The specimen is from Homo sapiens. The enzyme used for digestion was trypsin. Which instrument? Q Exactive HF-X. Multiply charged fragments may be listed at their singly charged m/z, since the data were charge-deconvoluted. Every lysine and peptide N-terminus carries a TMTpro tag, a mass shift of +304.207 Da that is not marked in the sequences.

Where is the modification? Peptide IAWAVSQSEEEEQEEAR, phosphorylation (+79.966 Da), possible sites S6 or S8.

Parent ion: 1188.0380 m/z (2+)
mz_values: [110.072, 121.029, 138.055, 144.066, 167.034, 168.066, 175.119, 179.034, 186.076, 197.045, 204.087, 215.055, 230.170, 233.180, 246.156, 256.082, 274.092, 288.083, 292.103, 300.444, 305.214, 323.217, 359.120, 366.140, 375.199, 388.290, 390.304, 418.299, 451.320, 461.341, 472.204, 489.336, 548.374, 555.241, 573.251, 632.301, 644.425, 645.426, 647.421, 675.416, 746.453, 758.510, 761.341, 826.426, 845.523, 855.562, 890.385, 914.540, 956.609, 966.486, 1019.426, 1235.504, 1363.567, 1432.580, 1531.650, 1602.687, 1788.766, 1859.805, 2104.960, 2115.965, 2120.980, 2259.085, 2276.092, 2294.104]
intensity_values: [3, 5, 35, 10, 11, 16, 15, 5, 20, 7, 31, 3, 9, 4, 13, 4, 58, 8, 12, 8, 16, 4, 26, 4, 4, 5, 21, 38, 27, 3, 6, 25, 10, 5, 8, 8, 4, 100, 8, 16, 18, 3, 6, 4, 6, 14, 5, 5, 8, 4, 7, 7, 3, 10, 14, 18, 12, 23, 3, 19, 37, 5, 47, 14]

Ion evidence (y10 at 1235.504 and y11 at 1363.567) fits S6, not S8. IAWAVS[+79.9663]QSEEEEQEEAR, with S6 as the site.

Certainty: confident
Annotation: y1 = 175.119; y2 = 246.156; whole tag = 305.214; y3 = 375.199; a1 = 390.304; b1 = 418.299; a2 = 461.341; b2 = 489.336; y5 = 632.301; a3 = 647.421; b3 = 675.416; b4 = 746.453; y6 = 761.341; b5 = 845.523; y7 = 890.385; b6-H3PO4 = 914.540; y8 = 1019.426; y10 = 1235.504; y11 = 1363.567; y12-H3PO4 = 1432.580; y13-H3PO4 = 1531.650; y14-H3PO4 = 1602.687; y15-H3PO4 = 1788.766; y16-H3PO4 = 1859.805